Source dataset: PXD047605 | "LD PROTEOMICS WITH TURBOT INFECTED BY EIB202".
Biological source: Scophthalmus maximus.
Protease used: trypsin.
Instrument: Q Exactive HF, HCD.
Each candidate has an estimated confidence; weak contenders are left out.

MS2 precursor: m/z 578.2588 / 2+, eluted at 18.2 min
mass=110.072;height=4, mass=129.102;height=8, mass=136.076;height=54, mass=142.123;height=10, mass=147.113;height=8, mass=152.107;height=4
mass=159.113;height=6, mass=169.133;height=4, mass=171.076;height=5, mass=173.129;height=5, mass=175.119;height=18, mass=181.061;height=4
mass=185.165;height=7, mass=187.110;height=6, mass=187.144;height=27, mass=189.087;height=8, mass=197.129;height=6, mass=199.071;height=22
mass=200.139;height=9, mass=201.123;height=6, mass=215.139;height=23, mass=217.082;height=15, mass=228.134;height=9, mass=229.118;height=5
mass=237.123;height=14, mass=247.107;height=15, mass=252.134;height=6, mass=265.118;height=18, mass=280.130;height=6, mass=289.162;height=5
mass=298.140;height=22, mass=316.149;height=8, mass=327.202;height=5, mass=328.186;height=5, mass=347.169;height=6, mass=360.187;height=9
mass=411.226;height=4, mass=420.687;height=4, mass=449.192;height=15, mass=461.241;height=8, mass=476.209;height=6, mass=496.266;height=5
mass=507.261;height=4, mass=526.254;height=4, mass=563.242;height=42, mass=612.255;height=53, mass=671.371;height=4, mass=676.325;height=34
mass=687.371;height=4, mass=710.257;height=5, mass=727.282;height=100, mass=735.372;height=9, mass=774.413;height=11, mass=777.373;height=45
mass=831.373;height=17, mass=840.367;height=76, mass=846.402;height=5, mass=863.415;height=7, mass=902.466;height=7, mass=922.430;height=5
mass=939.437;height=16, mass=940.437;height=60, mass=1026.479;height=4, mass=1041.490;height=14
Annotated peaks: 136.076 imm. Y, 175.119 y(1)+, 189.087 a(2)+, 199.071 b(2)-H2O+, 201.123 int. LD-CO, 217.082 b(2)+, 229.118 int. LD, 289.162 y(2)+, 298.140 b(3)-H2O+, 316.149 b(3)+, 328.186 int. VLD, 411.226 b(4)-H2O+, 420.687 y(6)++, 449.192 y(3)+, 526.254 b(5)-H2O+, 612.255 y(4)+, 710.257 y(5)-NH3+, 727.282 y(5)+, 840.367 y(6)+, 939.437 y(7)+
Suggested sequence: ESVLDYC(+57.02)NR (99%)
Molecular formula: C47H74N14O18S
Intensity explained: 46%
Bond coverage: 7 of 8
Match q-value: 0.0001
Measured neutral mass: 1154.503 Da
Further peaks fit a co-eluting peptide: LTYTISEGDR, charge 2, m/z 577.79; its peaks: 215.139 b(2)+, 347.169 y(3)+, 476.209 y(4)+, 563.242 y(5)+, 676.325 y(6)+, 777.373 y(7)+, 940.437 y(8)+, 1041.490 y(9)+